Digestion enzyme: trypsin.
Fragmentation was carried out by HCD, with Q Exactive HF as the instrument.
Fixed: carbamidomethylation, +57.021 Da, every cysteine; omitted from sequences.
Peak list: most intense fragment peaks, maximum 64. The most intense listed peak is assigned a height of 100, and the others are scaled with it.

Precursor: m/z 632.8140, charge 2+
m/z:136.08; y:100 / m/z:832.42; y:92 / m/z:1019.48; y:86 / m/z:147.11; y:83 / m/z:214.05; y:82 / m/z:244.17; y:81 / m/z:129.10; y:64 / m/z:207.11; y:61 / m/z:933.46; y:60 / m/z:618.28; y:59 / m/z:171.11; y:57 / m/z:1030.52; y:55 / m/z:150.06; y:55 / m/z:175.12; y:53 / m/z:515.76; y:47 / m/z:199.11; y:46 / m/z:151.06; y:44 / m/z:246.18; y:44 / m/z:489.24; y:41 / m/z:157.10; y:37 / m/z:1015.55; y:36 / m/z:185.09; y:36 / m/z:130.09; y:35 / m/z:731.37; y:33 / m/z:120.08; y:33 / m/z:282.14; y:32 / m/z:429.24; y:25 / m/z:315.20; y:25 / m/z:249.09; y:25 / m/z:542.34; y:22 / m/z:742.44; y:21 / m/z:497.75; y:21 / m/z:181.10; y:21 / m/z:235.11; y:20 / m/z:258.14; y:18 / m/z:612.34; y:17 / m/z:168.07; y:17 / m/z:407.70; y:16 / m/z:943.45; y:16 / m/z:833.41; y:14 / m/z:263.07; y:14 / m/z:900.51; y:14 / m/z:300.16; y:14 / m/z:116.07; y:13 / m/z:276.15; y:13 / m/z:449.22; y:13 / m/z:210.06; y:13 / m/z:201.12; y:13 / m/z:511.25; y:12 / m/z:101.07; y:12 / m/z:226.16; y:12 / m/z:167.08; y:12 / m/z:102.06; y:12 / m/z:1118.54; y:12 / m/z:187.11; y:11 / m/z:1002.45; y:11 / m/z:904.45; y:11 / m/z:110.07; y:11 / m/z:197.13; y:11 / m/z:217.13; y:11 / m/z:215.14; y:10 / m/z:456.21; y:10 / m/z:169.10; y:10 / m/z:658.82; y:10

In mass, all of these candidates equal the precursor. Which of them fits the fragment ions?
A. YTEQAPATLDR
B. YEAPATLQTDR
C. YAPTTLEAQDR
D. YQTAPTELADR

C
Ion matches (b and y): 1 for A, 1 for B, 9 for C and 2 for D.

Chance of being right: 99%
Ion assignments: 175.12 y1 | 489.24 y4 | 618.28 y5 | 731.37 y6 | 832.42 y7 | 933.46 y8 | 1030.52 y9 | 515.76 y9²⁺ | 235.11 b2 | 407.70 y7-H2O²⁺ | 207.11 a2 | 282.14 PTT-H2O internal | 300.16 PTT internal | 101.07 Imm-Q | 102.06 Imm-E | 136.08 Imm-Y
Probably co-isolated: TM[+15.9949]DGTTVLNAPK (2+, m/z 632.32): 147.11 y1 | 244.17 y2 | 249.09 b2 | 315.20 y3 | 429.24 y4 | 742.44 y7 | 1015.55 y10